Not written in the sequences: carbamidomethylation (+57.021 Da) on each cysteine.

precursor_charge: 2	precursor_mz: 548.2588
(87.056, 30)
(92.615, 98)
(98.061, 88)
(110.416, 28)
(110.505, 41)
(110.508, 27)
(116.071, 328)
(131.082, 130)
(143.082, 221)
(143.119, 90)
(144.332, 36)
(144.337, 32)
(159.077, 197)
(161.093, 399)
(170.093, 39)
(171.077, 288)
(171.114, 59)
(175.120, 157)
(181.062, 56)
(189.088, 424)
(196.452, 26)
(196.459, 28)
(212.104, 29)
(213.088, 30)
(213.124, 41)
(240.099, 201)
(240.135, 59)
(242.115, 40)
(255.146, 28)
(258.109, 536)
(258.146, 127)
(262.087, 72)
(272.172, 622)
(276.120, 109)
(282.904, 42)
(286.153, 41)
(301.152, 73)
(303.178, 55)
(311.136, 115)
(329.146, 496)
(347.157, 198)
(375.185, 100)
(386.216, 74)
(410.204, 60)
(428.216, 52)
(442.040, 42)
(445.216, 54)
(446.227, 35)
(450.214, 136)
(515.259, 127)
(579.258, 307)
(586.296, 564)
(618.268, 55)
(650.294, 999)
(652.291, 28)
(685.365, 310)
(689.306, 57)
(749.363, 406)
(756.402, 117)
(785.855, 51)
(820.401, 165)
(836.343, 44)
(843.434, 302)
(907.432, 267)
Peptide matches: {"STSAVAEM(ox)QR": 0.99}
Chemical formula: C42H74N14O18S
Precursor error: +0.4 ppm
Explained intensity: 73%
Cleavages seen: 8 of 9
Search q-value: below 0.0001
Species: Sparus aurata
Measured neutral mass: 1094.503 Da
Order not shown by the fragments: S1-T2
What each peak is:
131.082 int SA-CO
143.119 int AV-CO
159.077 int SA
161.093 a2
171.077 b2-H2O
171.114 int AV
175.120 y1
189.088 b2
240.135 int SAV-H2O
258.109 b3-H2O
258.146 int SAV
276.120 b3
286.153 y2-NH3
303.178 y2
329.146 b4-H2O
347.157 b4
375.185 y6 2+
386.216 y3-CH4SO
428.216 b5-H2O
445.216 y8-H2O 2+
446.227 b5
450.214 y3
515.259 y4-CH4SO
579.258 y4
586.296 y5-CH4SO
650.294 y5
685.365 y6-CH4SO
749.363 y6
756.402 y7-CH4SO
820.401 y7
843.434 y8-CH4SO
907.432 y8

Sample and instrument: Species sampled: Sparus aurata. Experimental condition: material: skin mucus; treatment: hypoxia. The protease here was trypsin. Data were collected on Q Exactive.